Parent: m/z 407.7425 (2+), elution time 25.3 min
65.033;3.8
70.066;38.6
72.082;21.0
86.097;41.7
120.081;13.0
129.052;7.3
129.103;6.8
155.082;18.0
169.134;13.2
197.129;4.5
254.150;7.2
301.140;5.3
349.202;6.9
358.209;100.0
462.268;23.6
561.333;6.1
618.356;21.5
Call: VPGVSISR, 98%
Calculated mass: 813.4709 Da
Error: -0.5 ppm
Cleavages seen: 4 of 7
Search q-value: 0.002
Precursor neutral mass: 813.470 Da
Order taken from the database: S5-R8
Peak annotations: imm P at 70.07 | imm V at 72.08 | imm L/I at 86.10 | int PG at 155.08 | a2 at 169.13 | b2 at 197.13 | b3 at 254.15 | y7-H2O++ at 349.20 | y7++ at 358.21 | y4 at 462.27 | y5 at 561.33 | y6 at 618.36

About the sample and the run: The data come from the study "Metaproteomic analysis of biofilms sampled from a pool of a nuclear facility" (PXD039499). Sample conditions: organism: biofilm bacterial community (Sphingomonas, Caulobacter, Acidovorax); material: biofilm scraped from pool wall; setting: storage pool for radioactive materials in a nuclear facility. The enzyme used for digestion was trypsin. Instrument for these spectra: Q Exactive HF.